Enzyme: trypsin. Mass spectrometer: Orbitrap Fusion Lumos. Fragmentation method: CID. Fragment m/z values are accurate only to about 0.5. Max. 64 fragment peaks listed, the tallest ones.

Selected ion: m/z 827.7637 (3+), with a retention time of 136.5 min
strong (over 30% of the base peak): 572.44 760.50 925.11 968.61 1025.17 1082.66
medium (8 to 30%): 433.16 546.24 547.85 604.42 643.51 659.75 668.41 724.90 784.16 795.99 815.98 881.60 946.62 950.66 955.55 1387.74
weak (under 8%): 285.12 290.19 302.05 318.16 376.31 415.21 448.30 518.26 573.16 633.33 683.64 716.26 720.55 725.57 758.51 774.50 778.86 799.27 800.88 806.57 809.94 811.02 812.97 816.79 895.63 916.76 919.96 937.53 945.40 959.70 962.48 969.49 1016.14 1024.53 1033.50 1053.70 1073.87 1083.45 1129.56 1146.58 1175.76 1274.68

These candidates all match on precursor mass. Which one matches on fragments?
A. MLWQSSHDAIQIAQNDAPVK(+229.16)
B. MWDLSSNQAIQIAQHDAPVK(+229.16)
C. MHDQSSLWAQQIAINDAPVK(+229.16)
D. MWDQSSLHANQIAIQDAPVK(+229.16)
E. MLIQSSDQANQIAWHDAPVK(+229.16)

B; MWDLSSNQAIQIAQHDAPVK(+229.16). Count the b and y ions that match: 10 for A, 30 for B, 9 for C, 12 for D and 12 for E.

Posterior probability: 99%
Peak identities:
ion	m/z
y1 +K(+229.16)	376.31
y3 +PV	572.44
y4 +A	643.51
y5 +D	758.51
y6 +H	895.63
y6++	448.30
y8++ +AQ	547.85
y9++ +I	604.42
y10++ +Q	668.41
y11++ +I	724.90
y12++ +A	760.50
y14++ +NQ	881.60
y15++ +S	925.11
y16++ +S	968.61
y17++ +L	1025.17
y18++ +D	1082.66
y19++ +W	1175.76
y19+++	784.16
b2 +MW	318.16
b3 +D	433.16
b4 +L	546.24
b5 +S	633.33
b8 +SNQ	962.48
b9 +A	1033.50
b10 +I	1146.58
b11 +Q	1274.68
b12 +I	1387.74
b16++	919.96
b17++ +A	955.55
b19++ +PV	1053.70
y17-H2O++	1016.14
b3-H2O	415.21
b8-NH3	945.40
b10-NH3	1129.56
b17-H2O++	946.62
a2	290.19
a4	518.26
y10-H2O++ or y10-NH3++	659.75